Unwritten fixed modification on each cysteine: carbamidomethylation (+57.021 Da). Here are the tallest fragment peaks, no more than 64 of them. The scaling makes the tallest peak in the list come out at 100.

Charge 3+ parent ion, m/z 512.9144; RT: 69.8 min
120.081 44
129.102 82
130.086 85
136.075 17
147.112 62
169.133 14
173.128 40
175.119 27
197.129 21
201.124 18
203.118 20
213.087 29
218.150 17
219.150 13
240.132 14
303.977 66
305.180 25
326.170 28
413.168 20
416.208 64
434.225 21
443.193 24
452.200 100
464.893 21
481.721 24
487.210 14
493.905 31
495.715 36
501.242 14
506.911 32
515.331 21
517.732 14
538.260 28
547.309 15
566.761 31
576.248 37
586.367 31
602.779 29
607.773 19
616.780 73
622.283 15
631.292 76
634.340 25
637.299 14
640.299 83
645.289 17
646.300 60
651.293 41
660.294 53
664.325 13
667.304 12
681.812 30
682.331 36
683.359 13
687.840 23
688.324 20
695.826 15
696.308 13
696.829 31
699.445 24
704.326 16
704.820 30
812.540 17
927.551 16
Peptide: GSIFVVFDSIESAK plus a calcium ion in place of two protons (+37.947 Da), site not determined - 0.90
From protein: Lupus La protein (SSB, P05455)
Species: Homo sapiens
Precursor neutral mass: 1535.721 Da
Peak labels: 130.086 y1-17, 640.299 y11^2, 129.102 y1-18, 631.292 y11-18^2, 416.208 y4-18, 147.112 y1, 120.081 imm F, 506.911 p-18^3, 696.829 y12^2, 566.761 y10^2, 493.905 y13^3, 305.180 y3, 634.340 y6, 687.840 y12-18^2, 434.225 y4, 464.893 y12^3, 688.324 y12-17^2, 201.124 y2-17, 218.150 y2, 547.309 y5, 240.132 b3-18

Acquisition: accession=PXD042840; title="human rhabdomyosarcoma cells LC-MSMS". The sample was taken from Homo sapiens. Protein cleavage by trypsin. Fragmentation was carried out by HCD, with Q Exactive HF as the instrument.